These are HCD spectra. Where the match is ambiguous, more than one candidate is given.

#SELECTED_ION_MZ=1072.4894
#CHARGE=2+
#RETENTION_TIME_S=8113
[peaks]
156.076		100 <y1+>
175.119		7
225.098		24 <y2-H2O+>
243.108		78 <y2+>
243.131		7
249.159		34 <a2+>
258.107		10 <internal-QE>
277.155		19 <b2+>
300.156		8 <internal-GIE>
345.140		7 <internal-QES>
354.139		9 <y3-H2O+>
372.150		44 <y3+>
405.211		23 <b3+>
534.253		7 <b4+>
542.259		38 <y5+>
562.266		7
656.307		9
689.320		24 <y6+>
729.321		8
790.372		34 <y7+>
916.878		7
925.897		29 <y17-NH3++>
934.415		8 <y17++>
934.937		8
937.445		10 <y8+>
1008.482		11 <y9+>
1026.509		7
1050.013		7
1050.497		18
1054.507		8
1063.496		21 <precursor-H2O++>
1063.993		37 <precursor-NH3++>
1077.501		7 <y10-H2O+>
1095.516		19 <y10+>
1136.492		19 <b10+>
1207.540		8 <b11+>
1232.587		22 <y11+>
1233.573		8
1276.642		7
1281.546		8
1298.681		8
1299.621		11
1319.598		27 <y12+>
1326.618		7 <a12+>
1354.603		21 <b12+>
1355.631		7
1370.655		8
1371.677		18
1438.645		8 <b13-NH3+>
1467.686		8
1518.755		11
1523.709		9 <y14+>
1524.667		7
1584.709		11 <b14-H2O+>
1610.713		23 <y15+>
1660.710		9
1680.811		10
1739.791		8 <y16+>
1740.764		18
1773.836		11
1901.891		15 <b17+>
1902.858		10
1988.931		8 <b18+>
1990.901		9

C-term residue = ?
Histidine, i.e. H.

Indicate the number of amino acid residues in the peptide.
A total of 19 residues.

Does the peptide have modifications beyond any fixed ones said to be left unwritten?
No modification to report.

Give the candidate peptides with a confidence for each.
{"YLQESGFSHSAFTFGIESH": "99%"}

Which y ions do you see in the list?
y1, y2, y3, y5, y6, y7, y8, y9, y10, y11, y12, y14, y15, y16 and y17.

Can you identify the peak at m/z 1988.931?
The annotation at m/z 1988.931 is b18+, which stands for the first 18 residues (YLQESGFSHSAFTFGIES), charge 1+.

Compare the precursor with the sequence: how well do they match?
Theoretical m/z 1072.4896; mass error -0.2 ppm.